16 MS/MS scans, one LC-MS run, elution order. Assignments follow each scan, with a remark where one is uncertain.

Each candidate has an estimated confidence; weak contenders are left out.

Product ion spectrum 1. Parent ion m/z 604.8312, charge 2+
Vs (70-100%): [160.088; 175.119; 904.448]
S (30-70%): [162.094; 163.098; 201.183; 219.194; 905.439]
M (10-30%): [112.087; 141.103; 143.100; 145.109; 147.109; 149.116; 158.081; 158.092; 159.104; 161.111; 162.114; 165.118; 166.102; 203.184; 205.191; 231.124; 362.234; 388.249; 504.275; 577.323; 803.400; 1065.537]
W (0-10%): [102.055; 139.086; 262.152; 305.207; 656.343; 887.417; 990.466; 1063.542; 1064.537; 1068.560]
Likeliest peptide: [+304.2054]-TGNLQSER (prob. 0.90)
PTMs: an iTRAQ 8-plex tag on the N-terminus | Monoisotopic mass: 1207.6464 Da | Precursor mass error: +1.2 ppm | Source protein: Dehydrogenase/reductase 12-like a (A0A3Q1EZH8) | Protein positions: 186-193
Ion assignments: 175.119 is y(1); 577.323 is b(3); 803.400 is y(7); 112.087 is R-NH3 immonium; 158.092 is y(1)-NH3; 102.055 is E immonium

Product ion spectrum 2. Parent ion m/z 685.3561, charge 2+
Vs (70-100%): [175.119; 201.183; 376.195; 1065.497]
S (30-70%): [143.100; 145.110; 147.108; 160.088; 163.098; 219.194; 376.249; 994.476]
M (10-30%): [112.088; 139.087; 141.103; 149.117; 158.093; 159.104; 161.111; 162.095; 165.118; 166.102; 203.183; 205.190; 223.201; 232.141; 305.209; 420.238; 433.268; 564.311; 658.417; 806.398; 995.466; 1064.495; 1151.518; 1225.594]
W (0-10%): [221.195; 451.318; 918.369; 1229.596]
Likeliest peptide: [+304.2054]-AGMTTLDSNR (prob. 0.99)
PTMs: an iTRAQ 8-plex tag on the N-terminus | Monoisotopic mass: 1368.6974 Da | Precursor mass error: +0.2 ppm | Source protein: Fascin (A0A3Q1GQQ5) | Protein positions: 400-409
Ion assignments: 175.119 is y(1); 376.195 is y(3); 376.249 is b(1); 994.476 is y(9); 433.268 is b(2); 158.093 is y(1)-NH3; 806.398 is y(7); 112.088 is R-NH3 immonium; 564.311 is b(3)

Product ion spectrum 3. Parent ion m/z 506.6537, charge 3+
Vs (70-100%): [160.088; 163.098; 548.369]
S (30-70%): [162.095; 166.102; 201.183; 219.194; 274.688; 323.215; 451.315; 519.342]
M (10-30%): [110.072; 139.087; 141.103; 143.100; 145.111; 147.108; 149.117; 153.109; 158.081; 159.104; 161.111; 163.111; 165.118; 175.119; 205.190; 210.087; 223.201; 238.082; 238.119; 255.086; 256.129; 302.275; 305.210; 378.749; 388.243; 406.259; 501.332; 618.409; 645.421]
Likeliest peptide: [+304.2054]-TIVSPAPPK[+304.2054] (prob. 0.99)
PTMs: an iTRAQ 8-plex tag on the N-terminus and an iTRAQ 8-plex tag on K9 | Monoisotopic mass: 1516.9438 Da | Precursor mass error: -3.0 ppm | Source protein: Myelin basic protein (A0A3Q1EK22) | Protein positions: 74-82
Ion assignments: 548.369 is y(2); 451.315 is y(1); 323.215 is y(3)++; 274.688 is y(2)++; 519.342 is b(2); 406.259 is b(1); 256.129 is int(SPA); 645.421 is y(3); 305.210 is cleaved tag; 501.332 is b(2)-H2O; 618.409 is b(3); 238.119 is int(SPA-H2O)

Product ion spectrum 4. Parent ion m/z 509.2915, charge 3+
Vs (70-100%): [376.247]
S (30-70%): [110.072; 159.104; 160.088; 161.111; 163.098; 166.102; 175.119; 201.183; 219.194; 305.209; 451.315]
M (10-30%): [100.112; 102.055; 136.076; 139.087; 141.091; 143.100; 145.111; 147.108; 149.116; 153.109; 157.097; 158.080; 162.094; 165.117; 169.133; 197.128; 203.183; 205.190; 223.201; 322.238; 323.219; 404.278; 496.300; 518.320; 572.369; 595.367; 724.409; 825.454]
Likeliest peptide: [+304.2054]-APVETEVAIHR (prob. 0.99)
PTMs: an iTRAQ 8-plex tag on the N-terminus | Monoisotopic mass: 1524.8567 Da | Precursor mass error: -2.6 ppm
Ion assignments: 376.247 is b(1); 110.072 is H immonium; 175.119 is y(1); 305.209 is cleaved tag; 102.055 is E immonium; 496.300 is y(4); 595.367 is y(5); 572.369 is b(3); 825.454 is y(7); 724.409 is y(6)

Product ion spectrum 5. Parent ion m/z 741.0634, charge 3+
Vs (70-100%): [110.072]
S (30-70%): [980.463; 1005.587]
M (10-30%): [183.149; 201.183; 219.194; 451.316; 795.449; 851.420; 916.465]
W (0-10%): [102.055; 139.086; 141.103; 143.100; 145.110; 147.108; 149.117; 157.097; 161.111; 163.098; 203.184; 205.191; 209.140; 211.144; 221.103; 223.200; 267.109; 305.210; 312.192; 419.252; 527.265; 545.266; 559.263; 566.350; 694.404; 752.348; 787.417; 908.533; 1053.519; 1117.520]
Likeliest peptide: [+304.2054]-NM[+15.9949]EGVEHVPLTQDK[+304.2054] (prob. 0.99)
PTMs: an iTRAQ 8-plex tag on the N-terminus, oxidation on M2 and an iTRAQ 8-plex tag on K14 | Monoisotopic mass: 2220.1670 Da | Precursor mass error: +0.6 ppm | Source protein: Proteasome subunit beta (A0A3Q1FRC7) | Protein positions: 181-194
Ion assignments: 110.072 is H immonium; 1005.587 is y(6); 980.463 is b(6); 451.316 is y(1); 183.149 is int(PL-CO); 916.465 is b(6)-CH4SO; 795.449 is y(4); 851.420 is b(5); 559.263 is b(7)++; 305.210 is cleaved tag; 566.350 is y(2); 211.144 is int(PL); 267.109 is int(EH); 1117.520 is b(7); 752.348 is b(4); 419.252 is b(1); 787.417 is b(5)-CH4SO; 1053.519 is b(7)-CH4SO; 694.404 is y(3); 908.533 is y(5); 102.055 is E immonium; 312.192 is int(PLT); 157.097 is int(GV)

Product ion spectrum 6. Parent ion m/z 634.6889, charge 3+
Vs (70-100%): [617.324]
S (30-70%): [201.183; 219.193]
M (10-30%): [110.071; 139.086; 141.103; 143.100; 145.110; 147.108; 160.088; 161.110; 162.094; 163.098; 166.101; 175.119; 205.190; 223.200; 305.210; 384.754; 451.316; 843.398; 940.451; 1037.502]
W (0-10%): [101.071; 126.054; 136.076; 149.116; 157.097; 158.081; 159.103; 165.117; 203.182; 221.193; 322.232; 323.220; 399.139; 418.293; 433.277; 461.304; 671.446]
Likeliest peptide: [+304.2054]-RPLPPPPPSSYYAR (prob. 0.90)
PTMs: an iTRAQ 8-plex tag on the N-terminus | Monoisotopic mass: 1901.0466 Da | Precursor mass error: -0.9 ppm | Source protein: RNA binding motif protein 4.3 (A0A3Q1EDI1) | Protein positions: 276-289
Ion assignments: 940.451 is y(8); 384.754 is b(4)++; 175.119 is y(1); 1037.502 is y(9); 305.210 is cleaved tag; 843.398 is y(7); 136.076 is Y immonium; 433.277 is b(5)++; 671.446 is b(3)

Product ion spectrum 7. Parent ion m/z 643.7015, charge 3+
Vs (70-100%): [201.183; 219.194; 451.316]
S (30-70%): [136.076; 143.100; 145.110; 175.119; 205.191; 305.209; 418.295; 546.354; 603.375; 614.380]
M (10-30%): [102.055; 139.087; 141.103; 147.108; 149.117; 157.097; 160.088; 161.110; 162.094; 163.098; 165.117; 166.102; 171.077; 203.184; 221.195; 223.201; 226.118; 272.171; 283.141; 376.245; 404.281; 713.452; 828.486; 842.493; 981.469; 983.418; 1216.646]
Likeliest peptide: [+304.2054]-LQGPQTSAEVYK[+304.2054] (prob. 0.99)
PTMs: an iTRAQ 8-plex tag on the N-terminus and an iTRAQ 8-plex tag on K12 | Monoisotopic mass: 1928.0829 Da | Precursor mass error: -0.1 ppm
Ion assignments: 451.316 is y(1); 614.380 is y(2); 136.076 is Y immonium; 418.295 is b(1); 546.354 is b(2); 603.375 is b(3); 305.209 is cleaved tag; 828.486 is b(5); 713.452 is y(3); 102.055 is E immonium; 1216.646 is b(9); 283.141 is int(QGP); 842.493 is y(4)

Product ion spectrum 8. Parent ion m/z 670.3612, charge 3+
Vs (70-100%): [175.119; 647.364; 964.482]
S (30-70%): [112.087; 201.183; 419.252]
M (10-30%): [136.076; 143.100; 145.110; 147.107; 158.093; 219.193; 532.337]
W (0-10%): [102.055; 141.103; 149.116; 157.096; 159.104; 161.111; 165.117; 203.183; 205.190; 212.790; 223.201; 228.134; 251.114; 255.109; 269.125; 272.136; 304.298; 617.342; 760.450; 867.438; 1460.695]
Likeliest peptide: [+304.2054]-NLDIERPSYTNLNR (prob. 0.99)
PTMs: an iTRAQ 8-plex tag on the N-terminus | Monoisotopic mass: 2008.0645 Da | Precursor mass error: -1.3 ppm
Ion assignments: 175.119 is y(1); 647.364 is b(3); 964.482 is y(8); 419.252 is b(1); 112.087 is R-NH3 immonium; 136.076 is Y immonium; 532.337 is b(2); 158.093 is y(1)-NH3; 272.136 is y(2)-NH3; 228.134 is int(NL); 760.450 is b(4); 867.438 is y(7); 102.055 is E immonium; 1460.695 is y(12)-NH3; 617.342 is y(5)

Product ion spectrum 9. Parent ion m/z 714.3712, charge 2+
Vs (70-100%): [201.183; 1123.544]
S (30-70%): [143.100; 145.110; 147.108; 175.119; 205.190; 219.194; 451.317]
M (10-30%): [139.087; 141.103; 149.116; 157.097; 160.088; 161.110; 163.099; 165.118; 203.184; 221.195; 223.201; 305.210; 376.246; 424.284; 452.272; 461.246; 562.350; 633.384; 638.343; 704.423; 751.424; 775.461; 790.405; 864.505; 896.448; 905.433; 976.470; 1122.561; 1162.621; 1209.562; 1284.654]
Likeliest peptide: [+304.2054]-FADLSEQASR (prob. 0.99)
PTMs: an iTRAQ 8-plex tag on the N-terminus | Monoisotopic mass: 1426.7359 Da | Precursor mass error: -5.6 ppm | Source protein: Internexin neuronal intermediate filament protein, alpha b (A0A3Q1F529) | Protein positions: 285-294
Ion assignments: 175.119 is y(1); 790.405 is y(7); 305.210 is cleaved tag; 751.424 is b(4); 976.470 is y(9); 638.343 is b(3); 461.246 is y(4); 905.433 is y(8); 424.284 is a(1)

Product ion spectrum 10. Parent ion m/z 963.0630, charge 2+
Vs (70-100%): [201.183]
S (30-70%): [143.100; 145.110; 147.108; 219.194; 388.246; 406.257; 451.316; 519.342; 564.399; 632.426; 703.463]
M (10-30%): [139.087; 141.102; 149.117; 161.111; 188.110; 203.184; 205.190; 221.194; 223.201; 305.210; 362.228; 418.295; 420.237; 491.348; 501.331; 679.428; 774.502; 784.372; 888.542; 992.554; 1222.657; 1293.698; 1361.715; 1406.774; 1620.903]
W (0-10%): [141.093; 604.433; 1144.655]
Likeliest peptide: [+304.2054]-TILAANTQEDLK[+304.2054] (prob. 0.99)
PTMs: an iTRAQ 8-plex tag on the N-terminus and an iTRAQ 8-plex tag on K12 | Monoisotopic mass: 1924.1091 Da | Precursor mass error: +1.2 ppm | Source protein: Protein kinase C and casein kinase substrate in neurons 1a (A0A3Q1F9L7) | Protein positions: 273-284
Ion assignments: 451.316 is y(1); 406.257 is b(1); 632.426 is b(3); 519.342 is b(2); 564.399 is y(2); 703.463 is b(4); 305.210 is cleaved tag; 774.502 is b(5); 501.331 is b(2)-H2O; 888.542 is b(6); 1361.715 is b(10); 1293.698 is y(9); 679.428 is y(3); 491.348 is a(2); 1222.657 is y(8); 1406.774 is y(10); 604.433 is a(3)

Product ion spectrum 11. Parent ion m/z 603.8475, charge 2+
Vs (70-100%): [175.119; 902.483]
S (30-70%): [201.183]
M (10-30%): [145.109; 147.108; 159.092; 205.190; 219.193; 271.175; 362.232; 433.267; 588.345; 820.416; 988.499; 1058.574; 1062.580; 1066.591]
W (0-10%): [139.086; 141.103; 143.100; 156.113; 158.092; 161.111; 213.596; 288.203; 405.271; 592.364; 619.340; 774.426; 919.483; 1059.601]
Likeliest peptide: [+304.2054]-GAWSNVLR (prob. 0.70); [+304.2054]-GAWSNVIR (prob. 0.30)
I/L variants: identical fragment masses.
Ion assignments (best match): 902.483 is b(6)-NH3; 175.119 is y(1); 820.416 is b(5); 362.232 is b(1); 433.267 is b(2); 271.175 is y(2)-NH3; 588.345 is y(5); 159.092 is W immonium; 774.426 is y(6); 919.483 is b(6); 158.092 is y(1)-NH3; 619.340 is b(3); 405.271 is a(2); 288.203 is y(2)

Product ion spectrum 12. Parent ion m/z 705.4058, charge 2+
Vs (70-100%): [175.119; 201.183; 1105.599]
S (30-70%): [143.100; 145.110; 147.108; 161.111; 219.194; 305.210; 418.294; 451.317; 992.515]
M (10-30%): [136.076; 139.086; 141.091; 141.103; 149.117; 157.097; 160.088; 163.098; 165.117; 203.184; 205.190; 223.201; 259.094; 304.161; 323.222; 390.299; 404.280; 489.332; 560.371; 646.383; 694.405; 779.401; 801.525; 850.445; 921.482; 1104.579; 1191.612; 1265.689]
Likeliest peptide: [+304.2054]-LAAATFAGVER (prob. 0.99)
PTMs: an iTRAQ 8-plex tag on the N-terminus | Monoisotopic mass: 1408.7981 Da | Precursor mass error: -0.8 ppm
Ion assignments: 175.119 is y(1); 418.294 is b(1); 992.515 is y(10); 305.210 is cleaved tag; 304.161 is y(2); 921.482 is y(9); 489.332 is b(2); 390.299 is a(1); 850.445 is y(8); 779.401 is y(7); 560.371 is b(3)

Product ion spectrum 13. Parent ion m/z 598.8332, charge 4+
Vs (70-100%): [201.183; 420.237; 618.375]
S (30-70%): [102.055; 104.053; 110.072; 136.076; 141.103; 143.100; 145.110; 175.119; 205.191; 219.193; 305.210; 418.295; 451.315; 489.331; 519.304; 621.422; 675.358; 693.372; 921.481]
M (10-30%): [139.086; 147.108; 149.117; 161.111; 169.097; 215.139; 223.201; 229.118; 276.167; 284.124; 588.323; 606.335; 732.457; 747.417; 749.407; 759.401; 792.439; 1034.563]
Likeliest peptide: [+304.2054]-DVSSVELLMNNHQGIK[+304.2054] (prob. 0.99)
PTMs: an iTRAQ 8-plex tag on the N-terminus and an iTRAQ 8-plex tag on K16 | Monoisotopic mass: 2391.3042 Da | Precursor mass error: -0.2 ppm
Ion assignments: 420.237 is b(1); 451.315 is y(1); 675.358 is b(4)-H2O; 104.053 is M immonium; 110.072 is H immonium; 921.481 is b(6); 621.422 is y(3); 693.372 is b(4); 102.055 is E immonium; 519.304 is b(2); 305.210 is cleaved tag; 588.323 is b(3)-H2O; 229.118 is int(VE); 792.439 is b(5); 606.335 is b(3); 1034.563 is b(7); 732.457 is y(4)-NH3

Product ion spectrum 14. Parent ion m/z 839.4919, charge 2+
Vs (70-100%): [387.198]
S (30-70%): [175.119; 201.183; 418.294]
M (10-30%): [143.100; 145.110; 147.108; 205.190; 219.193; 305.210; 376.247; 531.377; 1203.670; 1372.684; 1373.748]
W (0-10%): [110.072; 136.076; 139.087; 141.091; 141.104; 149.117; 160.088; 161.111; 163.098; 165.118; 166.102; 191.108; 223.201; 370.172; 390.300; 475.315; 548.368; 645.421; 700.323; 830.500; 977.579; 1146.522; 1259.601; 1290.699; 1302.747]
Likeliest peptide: [+304.2054]-AVSTQALSSAGLLR (prob. 0.60); something unlisted (prob. 0.40)
Ion assignments: 175.119 is y(1); 376.247 is b(1); 1373.748 is b(12)-NH3; 305.210 is cleaved tag; 1203.670 is y(12); 475.315 is b(2); 1302.747 is y(13); 830.500 is parent-H2O++
Probably mixed in: [+304.2054]-LINANFPTDPDR [z=2] - 387.198 is y(3); 531.377 is b(2); 645.421 is b(3); 700.323 is y(6); 977.579 is b(6); 1146.522 is y(10); 1259.601 is y(11); 1290.699 is b(9)

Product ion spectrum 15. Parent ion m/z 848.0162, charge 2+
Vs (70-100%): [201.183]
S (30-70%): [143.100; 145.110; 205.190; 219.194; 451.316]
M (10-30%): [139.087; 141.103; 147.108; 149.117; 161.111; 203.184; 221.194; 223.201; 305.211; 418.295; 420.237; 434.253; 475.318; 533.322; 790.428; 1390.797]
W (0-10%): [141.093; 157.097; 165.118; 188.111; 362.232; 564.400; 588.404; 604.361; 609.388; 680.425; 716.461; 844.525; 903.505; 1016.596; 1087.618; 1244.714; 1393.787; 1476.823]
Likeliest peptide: [+304.2054]-GLLQQLTGEK[+304.2054] (prob. 0.90)
PTMs: an iTRAQ 8-plex tag on the N-terminus and an iTRAQ 8-plex tag on K10 | Monoisotopic mass: 1694.0188 Da | Precursor mass error: -0.6 ppm | Source protein: Neurofilament heavy (A0A3Q1EVI8) | Protein positions: 135-144
Ion assignments: 451.316 is y(1); 305.211 is cleaved tag; 475.318 is b(2); 362.232 is b(1); 588.404 is b(3); 844.525 is b(5); 1244.714 is b(9); 716.461 is b(4)

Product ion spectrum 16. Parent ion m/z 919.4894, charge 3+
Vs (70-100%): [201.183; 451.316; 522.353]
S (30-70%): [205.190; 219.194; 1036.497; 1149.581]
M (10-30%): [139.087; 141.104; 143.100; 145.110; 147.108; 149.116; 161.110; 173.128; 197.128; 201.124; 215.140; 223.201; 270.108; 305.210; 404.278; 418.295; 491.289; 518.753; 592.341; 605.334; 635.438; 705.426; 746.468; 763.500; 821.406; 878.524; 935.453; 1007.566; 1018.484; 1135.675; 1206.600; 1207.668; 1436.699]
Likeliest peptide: [+304.2054]-WNTDNTLGTEITVEDQIAK[+304.2054] (prob. 0.99)
PTMs: an iTRAQ 8-plex tag on the N-terminus and an iTRAQ 8-plex tag on K19 | Monoisotopic mass: 2755.4490 Da | Precursor mass error: -0.9 ppm | Source protein: Non-selective voltage-gated ion channel VDAC2 (A0A3Q1EJC2) | Protein positions: 75-93
Ion assignments: 522.353 is y(2); 451.316 is y(1); 1036.497 is b(6); 1149.581 is b(7); 305.210 is cleaved tag; 635.438 is y(3); 1007.566 is y(6); 878.524 is y(5); 491.289 is b(1); 201.124 is int(TV); 821.406 is b(4); 1436.699 is b(10); 1018.484 is b(6)-H2O; 1207.668 is y(8); 935.453 is b(5); 1206.600 is b(8); 173.128 is int(TV-CO); 197.128 is int(TL-H2O); 605.334 is b(2); 746.468 is y(4)-NH3; 215.140 is int(TL); 763.500 is y(4)

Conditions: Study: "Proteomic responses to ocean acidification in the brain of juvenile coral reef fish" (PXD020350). Species sampled: Acanthochromis polyacanthus. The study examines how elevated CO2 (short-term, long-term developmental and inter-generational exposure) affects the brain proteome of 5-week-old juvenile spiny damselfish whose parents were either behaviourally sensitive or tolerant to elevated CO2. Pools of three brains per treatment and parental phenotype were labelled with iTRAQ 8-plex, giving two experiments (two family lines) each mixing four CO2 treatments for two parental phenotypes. Experimental condition: material: whole brain; time: juvenile, 5 weeks old; extract: protein, tryptic peptides, SCX fractionated; mixed channels: control and elevated CO2 (short-term, long-term, inter-generational) for sensitive and tolerant parental phenotypes. Digested with trypsin. The measurements were made on Q Exactive HF.